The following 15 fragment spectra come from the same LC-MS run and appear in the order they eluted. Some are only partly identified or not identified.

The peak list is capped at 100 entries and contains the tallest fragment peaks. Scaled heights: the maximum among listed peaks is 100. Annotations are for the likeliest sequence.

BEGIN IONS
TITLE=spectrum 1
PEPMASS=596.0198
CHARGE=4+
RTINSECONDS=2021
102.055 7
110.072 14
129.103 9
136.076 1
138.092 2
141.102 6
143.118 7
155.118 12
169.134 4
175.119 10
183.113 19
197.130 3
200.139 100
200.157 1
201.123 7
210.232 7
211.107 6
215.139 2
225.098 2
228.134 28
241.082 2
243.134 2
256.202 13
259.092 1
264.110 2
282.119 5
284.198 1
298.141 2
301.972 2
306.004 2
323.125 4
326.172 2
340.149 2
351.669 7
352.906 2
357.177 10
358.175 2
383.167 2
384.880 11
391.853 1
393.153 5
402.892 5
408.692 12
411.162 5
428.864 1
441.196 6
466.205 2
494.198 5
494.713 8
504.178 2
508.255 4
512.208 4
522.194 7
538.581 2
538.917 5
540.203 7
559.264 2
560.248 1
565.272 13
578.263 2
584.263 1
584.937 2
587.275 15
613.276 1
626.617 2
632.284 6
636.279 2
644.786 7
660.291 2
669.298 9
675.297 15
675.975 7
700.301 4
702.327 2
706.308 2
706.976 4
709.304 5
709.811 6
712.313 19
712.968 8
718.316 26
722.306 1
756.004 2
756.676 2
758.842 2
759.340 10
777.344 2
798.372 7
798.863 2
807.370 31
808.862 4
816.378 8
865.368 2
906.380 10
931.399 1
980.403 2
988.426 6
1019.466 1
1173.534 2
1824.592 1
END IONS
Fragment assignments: y(1) = 175.119; y(4) = 508.255; y(5) = 565.272; y(6) = 702.327; y(6)²⁺ = 351.669; y(7) = 759.340; y(8) = 816.378; y(8)²⁺ = 408.692; y(9) = 931.399; y(9)²⁺ = 466.205; y(10) = 988.426; y(10)²⁺ = 494.713; y(12) = 1173.534; y(12)²⁺ = 587.275; y(12)³⁺ = 391.853; y(13)²⁺ = 644.786; y(14)²⁺ = 709.304; y(15)²⁺ = 758.842; y(16)²⁺ = 807.370; y(16)³⁺ = 538.581; y(17)³⁺ = 584.263; y(18)³⁺ = 613.276; y(19)³⁺ = 632.284; y(20)³⁺ = 675.297; y(21)³⁺ = 718.316; y(22)³⁺ = 756.004; b(2) = 228.134; b(3) = 357.177; b(17)³⁺ = 560.248; y(8)-H2O = 798.372; y(12)-H2O²⁺ = 578.263; y(13)-NH3²⁺ = 636.279; y(14)-H2O²⁺ = 700.301; y(16)-NH3²⁺ = 798.863; b(2)-NH3 = 211.107; b(3)-NH3 = 340.149; a(2) = 200.139; int PV-CO = 169.134; int PV = 197.130; int LE-CO = 215.139; int SH = 225.098; int EE-H2O = 241.082; int LE = 243.134; int EE = 259.092; int GSH-H2O = 264.110; int GSH = 282.119; int PVE = 326.172; int EGSH = 411.162; int PVEN[Deamidated] = 441.196; Imm-E = 102.055; Imm-H = 110.072; y(16)³⁺ iso1 = 538.917; y(14)²⁺ iso1 = 709.811
Interpretation: NLEEGSHPVEN[Deamidated]GKGDGGHGGFER selected as M+1 [strong]
Chemical formula: C98H146N32O38 | Theoretical neutral mass: 2379.0476 Da | Order not fixed by the main ion series: G12-K13, G20-E22

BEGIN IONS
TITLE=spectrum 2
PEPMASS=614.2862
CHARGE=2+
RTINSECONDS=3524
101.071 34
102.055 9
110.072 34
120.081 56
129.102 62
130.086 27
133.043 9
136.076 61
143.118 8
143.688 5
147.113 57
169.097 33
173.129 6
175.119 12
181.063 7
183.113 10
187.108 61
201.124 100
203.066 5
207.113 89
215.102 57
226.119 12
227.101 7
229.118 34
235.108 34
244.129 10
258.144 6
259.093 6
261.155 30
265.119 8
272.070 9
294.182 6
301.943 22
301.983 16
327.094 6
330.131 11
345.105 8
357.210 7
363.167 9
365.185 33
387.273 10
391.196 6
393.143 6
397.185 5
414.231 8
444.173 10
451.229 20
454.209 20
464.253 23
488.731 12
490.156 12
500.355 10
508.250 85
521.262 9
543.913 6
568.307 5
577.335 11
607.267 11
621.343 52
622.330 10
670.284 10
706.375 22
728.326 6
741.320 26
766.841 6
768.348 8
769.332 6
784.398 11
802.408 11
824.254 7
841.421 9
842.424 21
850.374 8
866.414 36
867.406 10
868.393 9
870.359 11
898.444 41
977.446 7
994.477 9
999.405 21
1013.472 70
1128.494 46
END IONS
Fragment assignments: y(1) = 147.113; y(4) = 451.229; y(5) = 508.250; y(6) = 621.343; y(7) = 784.398; y(8) = 841.421; y(9) = 898.444; y(10) = 1013.472; y(11) = 1128.494; b(2) = 215.102; b(3) = 330.131; b(5) = 444.173; y(1)-H2O = 129.102; y(1)-NH3 = 130.086; a(2) = 187.108; int DDGG = 345.105; int GGYI = 391.196; int DGGY = 393.143; Imm-Y = 136.076
Interpretation: VDDGGYIGGGW[Trp->Kynurenin]K [strong]
Chemical formula: C54H78N14O19 | Theoretical neutral mass: 1226.5568 Da | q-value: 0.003 | Order not fixed by the main ion series: G9-W11

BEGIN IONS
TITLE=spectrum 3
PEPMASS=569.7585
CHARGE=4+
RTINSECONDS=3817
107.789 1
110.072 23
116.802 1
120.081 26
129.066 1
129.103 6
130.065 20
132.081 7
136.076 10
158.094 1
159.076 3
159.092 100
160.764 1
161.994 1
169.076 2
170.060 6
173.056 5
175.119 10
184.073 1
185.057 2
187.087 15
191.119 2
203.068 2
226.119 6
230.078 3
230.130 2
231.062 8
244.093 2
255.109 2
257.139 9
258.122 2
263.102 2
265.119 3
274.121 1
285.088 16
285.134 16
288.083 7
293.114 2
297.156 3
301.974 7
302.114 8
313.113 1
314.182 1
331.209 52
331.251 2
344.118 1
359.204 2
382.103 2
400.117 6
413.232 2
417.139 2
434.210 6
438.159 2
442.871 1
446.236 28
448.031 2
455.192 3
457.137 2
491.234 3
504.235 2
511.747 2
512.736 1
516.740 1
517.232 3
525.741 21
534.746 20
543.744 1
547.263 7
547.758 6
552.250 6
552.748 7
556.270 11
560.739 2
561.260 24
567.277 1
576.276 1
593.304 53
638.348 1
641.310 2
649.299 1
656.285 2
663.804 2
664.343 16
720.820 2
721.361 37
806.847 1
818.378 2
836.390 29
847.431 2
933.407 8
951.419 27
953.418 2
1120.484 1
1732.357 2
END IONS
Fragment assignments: y(1) = 175.119; y(3) = 331.209; y(4) = 446.236; y(5) = 593.304; y(5)²⁺ = 297.156; y(6) = 664.343; y(7) = 721.361; y(8) = 836.390; y(9) = 951.419; b(2) = 285.134; b(3) = 413.232; b(5) = 638.348; b(8)²⁺ = 434.210; b(10)²⁺ = 491.234; b(11)²⁺ = 534.746; b(14)²⁺ = 720.820; b(16)²⁺ = 806.847; y(1)-NH3 = 158.094; y(3)-NH3 = 314.182; y(5)-NH3 = 576.276; y(8)-H2O = 818.378; y(9)-H2O = 933.407; y(10)-NH3 = 1120.484; y(10)-NH3²⁺ = 560.739; b(11)-H2O²⁺ = 525.741; b(12)-H2O²⁺ = 561.260; a(2) = 257.139; int GA = 129.066; int SA = 159.076; int GN[Deamidated] = 173.056; int DD-CO = 203.068; int PQ = 226.119; int GGN[Deamidated] = 230.078; int AW-CO = 230.130; int DD = 231.062; int DGA = 244.093; int AW = 258.122; int FD = 263.102; int WD-CO = 274.121; int DDG = 288.083; int WD = 302.114; int WDD = 417.139; int PQGGN[Deamidated] = 455.192; Imm-H = 110.072; Imm-F = 120.081; Imm-W = 159.092
Interpretation: HFKPQGGN[Deamidated]GGSAWDDGAFDGVR [strong]
Chemical formula: C99H138N30O33 | Theoretical neutral mass: 2275.0043 Da | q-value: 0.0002 | Order not fixed by the main ion series: H1-F2, P4-Q5, G6-N8, A12-W13, G20-V21

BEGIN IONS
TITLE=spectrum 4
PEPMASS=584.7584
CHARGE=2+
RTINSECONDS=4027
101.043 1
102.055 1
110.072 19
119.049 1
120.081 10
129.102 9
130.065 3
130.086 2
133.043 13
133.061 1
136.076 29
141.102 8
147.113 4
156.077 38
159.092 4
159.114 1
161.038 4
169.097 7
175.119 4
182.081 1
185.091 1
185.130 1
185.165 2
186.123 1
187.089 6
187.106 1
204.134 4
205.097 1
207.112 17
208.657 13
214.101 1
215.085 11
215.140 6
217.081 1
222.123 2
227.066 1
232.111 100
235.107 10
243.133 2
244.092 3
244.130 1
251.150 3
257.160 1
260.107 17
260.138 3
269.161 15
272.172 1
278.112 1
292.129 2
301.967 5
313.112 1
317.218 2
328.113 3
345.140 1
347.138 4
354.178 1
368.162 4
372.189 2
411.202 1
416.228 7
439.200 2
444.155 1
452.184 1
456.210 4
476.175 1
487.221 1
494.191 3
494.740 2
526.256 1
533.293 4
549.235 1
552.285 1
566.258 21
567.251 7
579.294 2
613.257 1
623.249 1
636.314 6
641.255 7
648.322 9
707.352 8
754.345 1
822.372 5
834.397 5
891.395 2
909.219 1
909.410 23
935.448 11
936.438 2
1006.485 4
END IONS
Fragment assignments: y(1) = 156.077; y(2) = 269.161; y(3) = 416.228; y(4) = 579.294; y(5) = 636.314; y(6) = 707.352; y(6)²⁺ = 354.178; y(7) = 822.372; y(8) = 909.410; b(2) = 260.107; b(3) = 347.138; y(2)-H2O = 251.150; y(8)-H2O = 891.395; b(4)-H2O = 444.155; a(1) = 133.043; a(2) = 232.111; int VS-CO = 159.114; int VS-H2O = 169.097; int VS = 187.106; int DAG = 244.092; int AGY = 292.129; int GYF = 368.162; int AGYF = 439.200; Imm-H = 110.072; Imm-F = 120.081; Imm-Y = 136.076
Interpretation: C[Carbamidomethyl]VSDAGYFIH [very strong]
Chemical formula: C52H73N13O16S | Theoretical neutral mass: 1167.5019 Da | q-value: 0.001 | Order not fixed by the main ion series: C1-V2

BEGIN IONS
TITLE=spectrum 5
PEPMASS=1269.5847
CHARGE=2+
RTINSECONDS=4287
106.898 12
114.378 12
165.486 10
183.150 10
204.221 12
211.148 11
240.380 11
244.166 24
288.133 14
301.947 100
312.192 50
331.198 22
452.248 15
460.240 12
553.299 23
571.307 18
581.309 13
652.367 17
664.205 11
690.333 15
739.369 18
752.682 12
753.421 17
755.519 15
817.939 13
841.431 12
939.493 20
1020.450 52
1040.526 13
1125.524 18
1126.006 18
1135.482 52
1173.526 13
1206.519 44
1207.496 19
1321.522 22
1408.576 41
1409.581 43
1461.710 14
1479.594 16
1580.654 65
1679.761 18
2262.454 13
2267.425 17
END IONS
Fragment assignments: y(2) = 244.166; y(3) = 331.198; y(4) = 460.240; y(6) = 690.333; y(10) = 1020.450; y(11) = 1135.482; y(12) = 1206.519; y(13) = 1321.522; y(14) = 1408.576; y(15) = 1479.594; y(16) = 1580.654; y(23)²⁺ = 1125.524; b(2) = 288.133; b(5)-H2O = 581.309; b(7)-H2O = 739.369; b(9)-H2O = 939.493; b(10)-H2O = 1040.526; int TPL = 312.192; int PLTSAT = 571.307; y(14) iso1 = 1409.581
Interpretation: WTPLTSATVTASDAN[Deamidated]GSGETEESPK selected as M+1 [strong]
Chemical formula: C106H165N27O45 | Theoretical neutral mass: 2536.1453 Da | Order not fixed by the main ion series: W1-T2, P3-V9, G16-E19, T20-E21, P24-K25

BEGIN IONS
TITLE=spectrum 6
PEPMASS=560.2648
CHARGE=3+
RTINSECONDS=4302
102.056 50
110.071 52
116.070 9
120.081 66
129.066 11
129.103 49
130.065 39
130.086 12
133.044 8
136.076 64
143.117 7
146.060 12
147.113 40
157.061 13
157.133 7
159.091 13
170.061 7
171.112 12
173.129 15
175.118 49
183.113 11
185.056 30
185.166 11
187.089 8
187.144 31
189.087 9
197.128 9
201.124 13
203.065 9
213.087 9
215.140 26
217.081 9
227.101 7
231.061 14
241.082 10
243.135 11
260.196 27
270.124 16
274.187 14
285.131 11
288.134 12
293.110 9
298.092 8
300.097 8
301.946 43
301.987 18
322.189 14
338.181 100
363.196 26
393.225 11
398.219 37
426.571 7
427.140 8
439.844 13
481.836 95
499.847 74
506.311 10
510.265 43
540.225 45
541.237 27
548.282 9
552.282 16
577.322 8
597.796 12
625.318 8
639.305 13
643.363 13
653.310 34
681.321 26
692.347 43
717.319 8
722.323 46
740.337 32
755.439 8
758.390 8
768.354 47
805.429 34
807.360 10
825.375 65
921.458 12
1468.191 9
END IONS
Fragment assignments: y(1) = 175.118; y(2) = 338.181; y(4) = 552.282; y(5) = 681.321; y(6) = 768.354; y(7) = 825.375; b(2) = 298.092; b(3) = 427.140; b(4) = 540.225; b(5) = 653.310; b(6) = 740.337; y(7)-H2O = 807.360; b(6)-H2O = 722.323; Imm-E = 102.056; Imm-H = 110.071; Imm-C(cam) = 133.044; Imm-Y = 136.076
Interpretation: HC[Carbamidomethyl]EIISIGSEVDYR selected as M+1 [strong]
Chemical formula: C71H112N20O25S | Theoretical neutral mass: 1676.7828 Da | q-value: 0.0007 | Order not fixed by the main ion series: H1-C2, V11-D12

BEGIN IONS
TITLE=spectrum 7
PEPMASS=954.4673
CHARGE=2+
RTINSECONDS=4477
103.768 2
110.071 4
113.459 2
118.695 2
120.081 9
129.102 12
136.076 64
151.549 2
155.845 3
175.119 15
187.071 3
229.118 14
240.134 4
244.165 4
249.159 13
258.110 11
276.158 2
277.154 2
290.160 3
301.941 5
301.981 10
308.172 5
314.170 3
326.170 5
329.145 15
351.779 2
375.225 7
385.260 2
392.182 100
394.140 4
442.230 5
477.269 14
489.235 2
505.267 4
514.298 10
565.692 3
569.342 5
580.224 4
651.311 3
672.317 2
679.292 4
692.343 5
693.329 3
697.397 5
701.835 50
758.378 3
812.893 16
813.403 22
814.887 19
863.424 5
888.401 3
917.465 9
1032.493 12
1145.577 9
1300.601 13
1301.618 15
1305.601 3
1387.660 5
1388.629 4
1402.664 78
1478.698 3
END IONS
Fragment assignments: y(1) = 175.119; y(7) = 917.465; y(8) = 1032.493; y(9) = 1145.577; y(10) = 1305.601; y(11) = 1402.664; y(11)²⁺ = 701.835; y(12)²⁺ = 758.378; b(2) = 229.118; b(3) = 392.182; b(4) = 505.267; y(11)-NH3²⁺ = 693.329; a(4) = 477.269; int YI-CO = 249.159; int YI = 277.154; int DYIP = 489.235; Imm-Y = 136.076
Interpretation: IDYIPC[Carbamidomethyl]LDNEEEIKR selected as M+1 [very strong]
Chemical formula: C82H131N21O29S | Theoretical neutral mass: 1905.9142 Da | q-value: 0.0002 | Order not fixed by the main ion series: I1-D2, N9-K14

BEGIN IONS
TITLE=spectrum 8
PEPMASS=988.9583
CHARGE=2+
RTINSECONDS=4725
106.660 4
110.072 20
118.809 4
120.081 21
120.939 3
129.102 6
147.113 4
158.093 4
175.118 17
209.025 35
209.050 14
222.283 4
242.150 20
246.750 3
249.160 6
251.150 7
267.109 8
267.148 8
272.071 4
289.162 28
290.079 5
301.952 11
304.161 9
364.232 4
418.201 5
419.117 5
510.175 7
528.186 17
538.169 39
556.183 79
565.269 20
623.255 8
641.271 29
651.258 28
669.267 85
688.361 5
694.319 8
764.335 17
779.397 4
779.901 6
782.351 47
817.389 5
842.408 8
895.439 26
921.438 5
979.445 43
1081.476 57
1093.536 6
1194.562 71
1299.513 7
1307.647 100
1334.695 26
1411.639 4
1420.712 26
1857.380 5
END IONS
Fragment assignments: y(1) = 175.118; y(3) = 289.162; y(4) = 418.201; y(5) = 565.269; y(6) = 694.319; y(8) = 921.438; y(9) = 1081.476; y(10) = 1194.562; y(11) = 1307.647; y(12) = 1420.712; y(13)²⁺ = 779.397; b(2) = 290.079; b(3) = 419.117; b(4) = 556.183; b(5) = 669.267; b(6) = 782.351; b(7) = 895.439; b(11) = 1411.639; y(1)-NH3 = 158.093; b(2)-H2O = 272.071; b(4)-H2O = 538.169; b(5)-H2O = 651.258; b(6)-H2O = 764.335; a(4) = 528.186; a(5) = 641.271; parent-H2O²⁺ = 979.445; int HI = 251.150; int EH = 267.109; int HII = 364.232; Imm-H = 110.072; Imm-F = 120.081; y(13)²⁺ iso1 = 779.901
Interpretation: EC[Carbamidomethyl]EHIIIC[Carbamidomethyl]NLEFEGGR selected as M+1 [very strong]
Chemical formula: C83H130N24O28S2 | Theoretical neutral mass: 1974.8928 Da | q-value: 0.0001 | Order not fixed by the main ion series: E1-C2, N9-L10

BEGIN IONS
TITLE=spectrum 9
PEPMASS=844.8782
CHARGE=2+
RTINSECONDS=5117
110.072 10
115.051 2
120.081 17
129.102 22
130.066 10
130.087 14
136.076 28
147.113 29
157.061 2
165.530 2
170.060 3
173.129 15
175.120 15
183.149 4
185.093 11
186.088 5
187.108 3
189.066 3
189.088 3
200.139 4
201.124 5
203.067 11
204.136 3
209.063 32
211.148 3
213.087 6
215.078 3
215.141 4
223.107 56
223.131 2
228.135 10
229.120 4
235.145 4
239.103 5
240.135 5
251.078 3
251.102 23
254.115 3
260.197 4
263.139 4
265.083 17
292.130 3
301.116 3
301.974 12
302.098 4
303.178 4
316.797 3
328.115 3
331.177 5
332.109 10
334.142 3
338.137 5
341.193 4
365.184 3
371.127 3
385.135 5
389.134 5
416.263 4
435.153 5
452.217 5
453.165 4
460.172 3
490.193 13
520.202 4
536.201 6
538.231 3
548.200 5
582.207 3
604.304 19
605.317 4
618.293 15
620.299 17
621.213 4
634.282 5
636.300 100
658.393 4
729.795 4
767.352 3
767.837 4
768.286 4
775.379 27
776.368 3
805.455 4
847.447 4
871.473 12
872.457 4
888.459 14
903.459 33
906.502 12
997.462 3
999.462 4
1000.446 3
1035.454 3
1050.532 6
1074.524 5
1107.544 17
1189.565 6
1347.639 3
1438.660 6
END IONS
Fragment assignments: y(1) = 147.113; y(2) = 365.184; y(3) = 452.217; y(5) = 636.300; y(8) = 903.459; y(9) = 1050.532; y(10) = 1107.544; y(13) = 1438.660; b(2) = 251.102; b(3) = 338.137; b(4) = 453.165; b(5) = 582.207; y(1)-H2O = 129.102; y(1)-NH3 = 130.087; y(5)-H2O = 618.293; b(4)-H2O = 435.153; b(6)-H2O = 621.213; b(7)-H2O = 768.286; b(10)-H2O = 1035.454; a(2) = 223.107; int PS = 185.093; int SD = 203.067; int DEG = 302.098; int SDE = 332.109; int EGF = 334.142; int SDEG = 389.134; int PSSW[Dioxidation] = 490.193; Imm-F = 120.081; Imm-Y = 136.076
Interpretation: SYSDEGFGPIPSSW[Dioxidation]K [strong]
Chemical formula: C76H105N17O27 | Theoretical neutral mass: 1687.7366 Da | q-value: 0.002 | Order not fixed by the main ion series: S1-Y2, G8-I10, P11-S12

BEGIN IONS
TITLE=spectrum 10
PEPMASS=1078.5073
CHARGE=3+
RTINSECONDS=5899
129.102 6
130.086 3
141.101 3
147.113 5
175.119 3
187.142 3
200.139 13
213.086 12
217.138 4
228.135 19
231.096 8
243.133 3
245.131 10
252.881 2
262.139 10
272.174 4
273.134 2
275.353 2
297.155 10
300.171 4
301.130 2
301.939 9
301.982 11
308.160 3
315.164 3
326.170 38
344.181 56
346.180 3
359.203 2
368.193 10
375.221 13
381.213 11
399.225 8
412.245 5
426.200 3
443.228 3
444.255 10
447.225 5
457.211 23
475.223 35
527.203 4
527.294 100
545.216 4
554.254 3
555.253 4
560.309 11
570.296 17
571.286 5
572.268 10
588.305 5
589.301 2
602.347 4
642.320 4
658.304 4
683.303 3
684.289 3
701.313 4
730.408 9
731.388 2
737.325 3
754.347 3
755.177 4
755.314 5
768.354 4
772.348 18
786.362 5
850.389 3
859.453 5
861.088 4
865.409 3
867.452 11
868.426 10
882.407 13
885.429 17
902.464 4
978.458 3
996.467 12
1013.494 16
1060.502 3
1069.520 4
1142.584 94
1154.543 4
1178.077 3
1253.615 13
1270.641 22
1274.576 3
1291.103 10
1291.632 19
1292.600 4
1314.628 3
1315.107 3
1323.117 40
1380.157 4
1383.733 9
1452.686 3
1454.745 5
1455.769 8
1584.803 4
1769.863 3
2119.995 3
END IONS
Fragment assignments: y(1) = 175.119; y(3) = 359.203; y(5) = 527.294; y(6) = 642.320; y(22)²⁺ = 1323.117; b(2) = 231.096; b(3) = 344.181; b(4) = 475.223; b(5) = 588.305; b(2)-H2O = 213.086; b(3)-H2O = 326.170; b(4)-H2O = 457.211; b(5)-H2O = 570.296; a(4) = 447.225; a(5) = 560.309; int TIM = 346.180
Interpretation: ETIMLPGC[Carbamidomethyl]DYNHWLIVM[Oxidation]EFPKDPAPSR selected as M+1 [strong]
Chemical formula: C145H218N36O42S3 | Theoretical neutral mass: 3231.5191 Da | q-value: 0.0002 | Order not fixed by the main ion series: E1-T2, P6-K21, P23-A24, P25-S26

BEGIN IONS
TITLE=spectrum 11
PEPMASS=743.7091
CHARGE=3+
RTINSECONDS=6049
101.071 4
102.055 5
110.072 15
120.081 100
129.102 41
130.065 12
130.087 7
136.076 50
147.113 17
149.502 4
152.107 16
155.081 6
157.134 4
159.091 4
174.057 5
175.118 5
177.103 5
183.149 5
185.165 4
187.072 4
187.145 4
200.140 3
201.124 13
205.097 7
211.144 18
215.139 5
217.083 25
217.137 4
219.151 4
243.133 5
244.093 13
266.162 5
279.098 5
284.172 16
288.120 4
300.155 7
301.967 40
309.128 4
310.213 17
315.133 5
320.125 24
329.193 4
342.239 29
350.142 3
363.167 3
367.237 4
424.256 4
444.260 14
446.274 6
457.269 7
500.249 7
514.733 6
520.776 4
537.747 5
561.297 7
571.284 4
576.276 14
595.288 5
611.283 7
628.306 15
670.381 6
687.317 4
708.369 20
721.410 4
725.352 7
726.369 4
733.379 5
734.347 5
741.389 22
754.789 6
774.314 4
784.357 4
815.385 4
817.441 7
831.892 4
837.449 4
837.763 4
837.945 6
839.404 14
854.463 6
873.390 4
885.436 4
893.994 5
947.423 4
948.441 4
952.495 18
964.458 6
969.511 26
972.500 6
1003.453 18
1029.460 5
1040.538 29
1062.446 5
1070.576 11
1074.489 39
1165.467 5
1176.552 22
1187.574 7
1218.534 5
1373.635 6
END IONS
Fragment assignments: y(1) = 147.113; y(2) = 284.172; y(4) = 500.249; y(5) = 628.306; y(6) = 741.389; y(7) = 854.463; y(8) = 969.511; y(9) = 1040.538; y(9)²⁺ = 520.776; b(2) = 200.140; b(6) = 725.352; b(8) = 1003.453; b(9) = 1074.489; b(9)²⁺ = 537.747; b(10) = 1187.574; b(12) = 1373.635; b(12)²⁺ = 687.317; y(1)-H2O = 129.102; y(1)-NH3 = 130.087; y(2)-H2O = 266.162; y(5)-NH3 = 611.283; y(7)-NH3 = 837.449; b(3)-H2O = 329.193; int DAL = 300.155; int FNT = 363.167; Imm-Q = 101.071; Imm-E = 102.055; Imm-H = 110.072; Imm-F = 120.081; Imm-Y = 136.076
Interpretation: KAFNTYYDALADLLQSEHK selected as M+2 [very strong]
Chemical formula: C101H151N25O32 | Theoretical neutral mass: 2226.0957 Da | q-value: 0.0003 | Order not fixed by the main ion series: K1-A2, F3-Y6, Y7-D8, S16-E17

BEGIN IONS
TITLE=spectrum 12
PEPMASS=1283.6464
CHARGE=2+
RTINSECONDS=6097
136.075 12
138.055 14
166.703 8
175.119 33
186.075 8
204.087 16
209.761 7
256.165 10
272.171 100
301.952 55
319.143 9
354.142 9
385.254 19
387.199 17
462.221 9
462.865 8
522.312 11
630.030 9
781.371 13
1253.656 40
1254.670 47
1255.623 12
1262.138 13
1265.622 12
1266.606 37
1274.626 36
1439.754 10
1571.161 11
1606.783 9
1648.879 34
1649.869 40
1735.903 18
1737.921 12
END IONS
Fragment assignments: y(1) = 175.119; y(2) = 272.171; y(3) = 385.254; y(4) = 522.312; y(10) = 1253.656; y(14) = 1648.879; y(15) = 1735.903; Imm-Y = 136.075; y(10) iso1 = 1254.670; y(14) iso1 = 1649.869
Interpretation: YWMSFLSPLGQPTQIEYHIPR selected as M+3 [strong]
Chemical formula: C121H175N29O31S | Theoretical neutral mass: 2562.2730 Da | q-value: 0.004 | Order not fixed by the main ion series: Y1-L6, P8-Q11, P12-Y17

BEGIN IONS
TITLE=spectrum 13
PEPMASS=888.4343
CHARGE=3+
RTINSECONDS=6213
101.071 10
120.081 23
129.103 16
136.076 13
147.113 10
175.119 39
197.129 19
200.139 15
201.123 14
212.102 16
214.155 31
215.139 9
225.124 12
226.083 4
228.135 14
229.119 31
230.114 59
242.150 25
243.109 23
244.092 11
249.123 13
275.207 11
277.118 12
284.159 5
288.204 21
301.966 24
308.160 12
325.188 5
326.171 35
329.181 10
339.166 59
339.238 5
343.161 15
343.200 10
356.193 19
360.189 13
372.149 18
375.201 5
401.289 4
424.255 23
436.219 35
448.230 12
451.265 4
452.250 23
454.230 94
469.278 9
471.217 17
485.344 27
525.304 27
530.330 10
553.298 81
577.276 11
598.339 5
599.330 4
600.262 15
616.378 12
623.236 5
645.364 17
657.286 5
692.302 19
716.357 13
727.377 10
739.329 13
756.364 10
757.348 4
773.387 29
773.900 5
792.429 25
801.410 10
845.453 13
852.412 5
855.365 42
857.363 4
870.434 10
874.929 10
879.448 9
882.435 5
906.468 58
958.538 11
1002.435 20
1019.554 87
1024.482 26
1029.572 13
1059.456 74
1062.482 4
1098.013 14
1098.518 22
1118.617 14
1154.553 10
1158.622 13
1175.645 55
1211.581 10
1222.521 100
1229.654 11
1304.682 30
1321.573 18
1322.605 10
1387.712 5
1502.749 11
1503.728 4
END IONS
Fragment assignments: y(1) = 147.113; y(2) = 275.207; y(4) = 485.344; y(5) = 616.378; y(7) = 845.453; y(8) = 958.538; y(9) = 1029.572; y(10) = 1158.622; y(11) = 1229.654; y(13) = 1387.712; y(14) = 1502.749; y(15)²⁺ = 801.410; y(19)²⁺ = 1024.482; y(20)²⁺ = 1098.013; y(21)²⁺ = 1154.553; y(22)²⁺ = 1211.581; b(2) = 242.150; b(3) = 356.193; b(4) = 469.278; b(9) = 1062.482; y(1)-H2O = 129.103; b(2)-NH3 = 225.124; b(3)-NH3 = 339.166; b(4)-H2O = 451.265; b(4)-NH3 = 452.250; b(5)-H2O = 598.339; a(1) = 101.071; a(2) = 214.155; parent-H2O³⁺ = 882.435; int SAA-H2O = 212.102; int SAA = 230.114; int PIK = 339.238; int LND = 343.161; int NLF = 375.201; Imm-F = 120.081; y(20)²⁺ iso1 = 1098.518
Interpretation: QLNLFSEDDVDSAAEALNDMPIKK [very strong]
Chemical formula: C114H183N29O42S | Theoretical neutral mass: 2662.2796 Da | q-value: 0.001 | Order not fixed by the main ion series: Q1-L2, S6-D9, S12-A13, N18-D19, P21-I22

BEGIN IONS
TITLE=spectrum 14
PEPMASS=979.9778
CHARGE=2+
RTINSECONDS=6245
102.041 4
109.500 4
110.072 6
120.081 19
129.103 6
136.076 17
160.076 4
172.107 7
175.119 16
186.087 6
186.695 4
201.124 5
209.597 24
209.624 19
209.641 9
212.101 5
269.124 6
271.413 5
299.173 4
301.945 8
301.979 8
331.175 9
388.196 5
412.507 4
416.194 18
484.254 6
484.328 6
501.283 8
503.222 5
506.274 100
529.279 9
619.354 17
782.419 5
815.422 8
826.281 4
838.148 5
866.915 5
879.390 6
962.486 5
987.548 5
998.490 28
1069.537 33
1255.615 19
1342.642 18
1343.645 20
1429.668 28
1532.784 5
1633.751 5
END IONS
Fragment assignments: y(1) = 175.119; y(4) = 506.274; y(5) = 619.354; y(6) = 782.419; y(8) = 998.490; y(9) = 1069.537; y(10) = 1255.615; y(11) = 1342.642; y(12) = 1429.668; y(14) = 1633.751; b(6) = 529.279; a(6) = 501.283; int GGP = 212.101; int GGPG = 269.124; Imm-F = 120.081; Imm-Y = 136.076; y(11) iso1 = 1343.645
Interpretation: IGGPGFSSWASEYLPAYR selected as M+1 [very strong]
Chemical formula: C92H128N22O26 | Theoretical neutral mass: 1956.9370 Da | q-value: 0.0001 | Order not fixed by the main ion series: I1-P4, G5-F6, S11-E12, P15-Y17

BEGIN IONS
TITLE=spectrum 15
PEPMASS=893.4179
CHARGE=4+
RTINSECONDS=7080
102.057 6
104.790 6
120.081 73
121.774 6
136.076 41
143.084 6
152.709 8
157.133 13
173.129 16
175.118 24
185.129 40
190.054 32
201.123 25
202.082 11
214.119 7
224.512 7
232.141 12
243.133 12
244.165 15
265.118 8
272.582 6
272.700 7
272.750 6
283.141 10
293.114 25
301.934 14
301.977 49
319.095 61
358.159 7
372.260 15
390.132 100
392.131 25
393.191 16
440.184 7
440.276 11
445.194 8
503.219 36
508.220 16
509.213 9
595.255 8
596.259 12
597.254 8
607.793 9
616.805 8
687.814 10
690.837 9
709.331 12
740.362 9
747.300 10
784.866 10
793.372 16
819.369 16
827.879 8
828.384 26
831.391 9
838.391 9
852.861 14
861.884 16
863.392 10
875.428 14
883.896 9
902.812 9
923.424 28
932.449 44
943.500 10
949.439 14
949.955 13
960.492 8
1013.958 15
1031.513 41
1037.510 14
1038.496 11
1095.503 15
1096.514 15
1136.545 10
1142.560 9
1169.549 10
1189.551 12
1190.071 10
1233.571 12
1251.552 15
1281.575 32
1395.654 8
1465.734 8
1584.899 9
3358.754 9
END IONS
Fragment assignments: y(2) = 244.165; y(3) = 372.260; y(10) = 1136.545; y(11) = 1251.552; y(14)²⁺ = 784.866; y(15)²⁺ = 828.384; y(17)²⁺ = 949.439; y(18)²⁺ = 1013.958; y(19)²⁺ = 1095.503; b(8) = 819.369; b(9) = 932.449; b(10) = 1031.513; b(12) = 1233.571; b(13)²⁺ = 690.837; y(16)-H2O²⁺ = 883.896; b(6)-H2O = 597.254; b(15)-H2O²⁺ = 827.879; int FYE = 440.184; Imm-F = 120.081; Imm-Y = 136.076
Interpretation: STTTSHGFLVN[Deamidated]SFYELESAFVDYNNNSGDKPK selected as M+1 [weak] or STTTSHGFLVNSFYELESAFVDYNNNSGDKPK selected as M+2 [weak]

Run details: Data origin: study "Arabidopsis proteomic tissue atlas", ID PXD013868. Source species: Arabidopsis thaliana. Sample details: strain: Columbia-0; genotype: wild type. The protease used was trypsin. Acquired on Q Exactive HF with HCD.